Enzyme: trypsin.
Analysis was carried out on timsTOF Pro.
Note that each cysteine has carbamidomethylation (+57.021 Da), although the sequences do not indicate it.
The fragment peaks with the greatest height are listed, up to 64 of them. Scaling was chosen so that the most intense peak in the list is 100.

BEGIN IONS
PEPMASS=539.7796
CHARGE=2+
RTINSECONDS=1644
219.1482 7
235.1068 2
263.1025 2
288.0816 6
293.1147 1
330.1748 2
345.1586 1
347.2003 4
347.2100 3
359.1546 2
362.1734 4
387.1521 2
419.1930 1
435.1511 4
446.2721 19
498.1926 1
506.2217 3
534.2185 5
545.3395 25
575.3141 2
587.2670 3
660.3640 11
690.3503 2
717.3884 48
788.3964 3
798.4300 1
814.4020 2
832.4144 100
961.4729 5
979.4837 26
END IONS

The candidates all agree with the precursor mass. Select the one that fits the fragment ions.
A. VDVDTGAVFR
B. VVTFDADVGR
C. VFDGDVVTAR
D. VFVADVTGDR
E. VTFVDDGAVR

Which one? C, VFDGDVVTAR. Series b and y, matched ions: 2 for A, 1 for B, 10 for C, 2 for D and 1 for E.

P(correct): 0.99
Fragment ions:
347.2003 → y3
446.2721 → y4
545.3395 → y5
660.3640 → y6
717.3884 → y7
832.4144 → y8
979.4837 → y9
362.1734 → b3
419.1930 → b4
534.2185 → b5
330.1748 → y3-NH3
814.4020 → y8-H2O
961.4729 → y9-H2O
219.1482 → a2
506.2217 → a5
235.1068 → int. FD-CO
263.1025 → int. FD
288.0816 → int. DGD
387.1521 → int. DGDV
435.1511 → int. FDGD